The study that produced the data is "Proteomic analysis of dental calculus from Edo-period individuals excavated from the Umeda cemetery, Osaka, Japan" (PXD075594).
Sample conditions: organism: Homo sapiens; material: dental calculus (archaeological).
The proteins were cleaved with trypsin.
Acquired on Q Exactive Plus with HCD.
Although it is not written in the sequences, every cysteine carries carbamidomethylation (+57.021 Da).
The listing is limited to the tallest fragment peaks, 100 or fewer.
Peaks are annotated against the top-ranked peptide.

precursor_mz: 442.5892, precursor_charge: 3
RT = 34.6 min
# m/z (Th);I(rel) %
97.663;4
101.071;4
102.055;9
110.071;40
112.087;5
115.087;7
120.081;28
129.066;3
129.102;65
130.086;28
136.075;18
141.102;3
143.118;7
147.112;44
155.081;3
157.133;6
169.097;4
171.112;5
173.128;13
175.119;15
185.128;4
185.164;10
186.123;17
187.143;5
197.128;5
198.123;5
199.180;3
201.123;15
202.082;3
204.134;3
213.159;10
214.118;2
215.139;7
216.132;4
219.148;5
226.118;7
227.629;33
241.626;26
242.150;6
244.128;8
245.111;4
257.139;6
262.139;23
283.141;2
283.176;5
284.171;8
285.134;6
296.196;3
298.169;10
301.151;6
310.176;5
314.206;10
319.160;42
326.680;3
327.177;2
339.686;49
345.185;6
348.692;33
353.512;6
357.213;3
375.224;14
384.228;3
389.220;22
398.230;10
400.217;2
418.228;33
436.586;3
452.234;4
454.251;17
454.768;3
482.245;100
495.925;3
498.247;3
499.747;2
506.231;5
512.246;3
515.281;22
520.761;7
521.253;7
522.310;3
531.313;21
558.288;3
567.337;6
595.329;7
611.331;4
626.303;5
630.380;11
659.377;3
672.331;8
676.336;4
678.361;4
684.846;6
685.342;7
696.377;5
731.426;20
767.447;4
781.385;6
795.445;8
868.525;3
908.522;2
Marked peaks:
147.11	y1
262.14	y2
319.16	y3
418.23	y4
531.31	y5
630.38	y6
731.43	y7
345.19	b3
482.25	b4
241.63	b4²⁺
595.33	b5
298.17	b5²⁺
696.38	b6
348.69	b6²⁺
795.45	b7
398.23	b7²⁺
908.52	b8
454.77	b8²⁺
129.10	y1-H2O
130.09	y1-NH3
244.13	y2-H2O
245.11	y2-NH3
301.15	y3-H2O
400.22	y4-H2O
357.21	y7-H2O²⁺
327.18	b3-H2O
678.36	b6-H2O
339.69	b6-H2O²⁺
389.22	b7-H2O²⁺
454.25	a4
567.34	a5
767.45	a7
436.59	precursor-H2O³⁺
173.13	internal-TV-CO
185.16	internal-VI-CO
187.14	internal-IT-CO
197.13	internal-IT-H2O
201.12	internal-TV
213.16	internal-VI
215.14	internal-IT
296.20	internal-ITV-H2O
314.21	internal-ITV
110.07	imm(H)
112.09	imm(R-NH3)
Likeliest peptide: RTSHITVIVGDK
ID confidence: 99%
Molecular formula: C57H100N18O18
Calculated monoisotopic mass: 1324.7463 Da
Share of listed intensity explained: 67%
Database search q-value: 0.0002
Residues whose order the peaks leave open: R1-S3